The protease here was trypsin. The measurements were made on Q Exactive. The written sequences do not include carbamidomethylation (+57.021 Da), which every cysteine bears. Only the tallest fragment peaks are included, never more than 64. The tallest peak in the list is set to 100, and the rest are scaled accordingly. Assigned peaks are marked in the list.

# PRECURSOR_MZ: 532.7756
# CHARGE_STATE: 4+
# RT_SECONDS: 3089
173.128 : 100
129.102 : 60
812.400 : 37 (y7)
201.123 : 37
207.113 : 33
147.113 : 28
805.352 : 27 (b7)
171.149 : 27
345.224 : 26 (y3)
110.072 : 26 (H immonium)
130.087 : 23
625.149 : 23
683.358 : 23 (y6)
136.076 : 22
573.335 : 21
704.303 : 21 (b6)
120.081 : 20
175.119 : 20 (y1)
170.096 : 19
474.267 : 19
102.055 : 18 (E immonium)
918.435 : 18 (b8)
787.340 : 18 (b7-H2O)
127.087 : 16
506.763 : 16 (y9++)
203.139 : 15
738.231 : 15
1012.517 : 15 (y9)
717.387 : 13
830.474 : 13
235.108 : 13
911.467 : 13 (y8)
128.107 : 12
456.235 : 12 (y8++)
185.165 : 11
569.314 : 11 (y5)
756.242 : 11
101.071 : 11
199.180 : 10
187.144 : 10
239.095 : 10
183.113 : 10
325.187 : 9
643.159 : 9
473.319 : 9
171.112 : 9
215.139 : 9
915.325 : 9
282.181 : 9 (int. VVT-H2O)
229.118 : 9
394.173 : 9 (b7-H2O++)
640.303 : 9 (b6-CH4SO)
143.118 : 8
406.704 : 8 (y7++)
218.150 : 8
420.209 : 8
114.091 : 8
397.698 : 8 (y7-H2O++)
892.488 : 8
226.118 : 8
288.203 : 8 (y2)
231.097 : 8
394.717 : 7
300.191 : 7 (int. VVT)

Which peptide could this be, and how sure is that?
M(ox)RPSTDTLVVTVENSHGLR (confidence 99%)

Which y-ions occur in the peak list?
y1, y2, y3, y5, y6, y7, y8 and y9.

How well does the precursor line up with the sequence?
The computed m/z is 532.7758; the error is therefore -0.4 ppm.

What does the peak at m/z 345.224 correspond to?
The signal at m/z 345.224 corresponds to y3, namely the last 3 residues (GLR), charge 1+.

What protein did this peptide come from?
C4a anaphylatoxin (LOC100059239, A0A9L0R7H5), residues 167 to 185.